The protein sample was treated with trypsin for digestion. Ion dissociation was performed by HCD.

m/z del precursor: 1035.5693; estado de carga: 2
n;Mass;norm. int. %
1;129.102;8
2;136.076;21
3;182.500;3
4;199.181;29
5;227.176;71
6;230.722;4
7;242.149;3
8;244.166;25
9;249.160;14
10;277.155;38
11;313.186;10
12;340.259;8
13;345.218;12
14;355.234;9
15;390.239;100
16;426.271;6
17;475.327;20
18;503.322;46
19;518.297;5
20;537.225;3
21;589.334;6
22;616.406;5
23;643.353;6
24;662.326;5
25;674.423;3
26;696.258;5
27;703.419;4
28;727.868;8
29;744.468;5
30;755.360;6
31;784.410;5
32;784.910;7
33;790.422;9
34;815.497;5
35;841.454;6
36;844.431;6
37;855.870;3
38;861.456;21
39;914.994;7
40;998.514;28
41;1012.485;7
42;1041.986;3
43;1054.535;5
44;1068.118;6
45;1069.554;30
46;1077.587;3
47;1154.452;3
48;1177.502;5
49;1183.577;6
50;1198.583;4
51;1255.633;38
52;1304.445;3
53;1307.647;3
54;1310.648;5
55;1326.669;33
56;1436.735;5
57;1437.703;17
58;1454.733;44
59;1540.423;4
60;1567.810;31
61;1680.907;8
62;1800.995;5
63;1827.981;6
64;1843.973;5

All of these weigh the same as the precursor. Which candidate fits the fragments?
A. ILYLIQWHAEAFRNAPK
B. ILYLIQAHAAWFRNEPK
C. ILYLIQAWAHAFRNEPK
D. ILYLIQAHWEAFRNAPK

Candidate C. Matches among the b and y ions: 13 for A, 17 for B, 20 for C and 15 for D.

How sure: firm
Assignments:
  129.102 y1-H2O
  136.076 immonium Y
  199.181 a2
  227.176 b2
  242.149 int. IQ
  244.166 y2
  249.160 int. LY-CO
  277.155 int. LY
  313.186 int. IQA
  355.234 int. LIQ
  390.239 b3
  426.271 int. LIQA
  475.327 a4
  503.322 b4
  518.297 int. YLIQ
  616.406 b5
  643.353 y5
  727.868 y12²⁺
  744.468 b6
  784.410 y13²⁺
  784.910 y13²⁺ M+1
  790.422 y6
  815.497 b7
  844.431 y7-NH3
  861.456 y7
  998.514 y8
  1069.554 y9
  1255.633 y10
  1326.669 y11
  1437.703 y12-NH3
  1454.733 y12
  1567.810 y13
  1680.907 y14
  1843.973 y15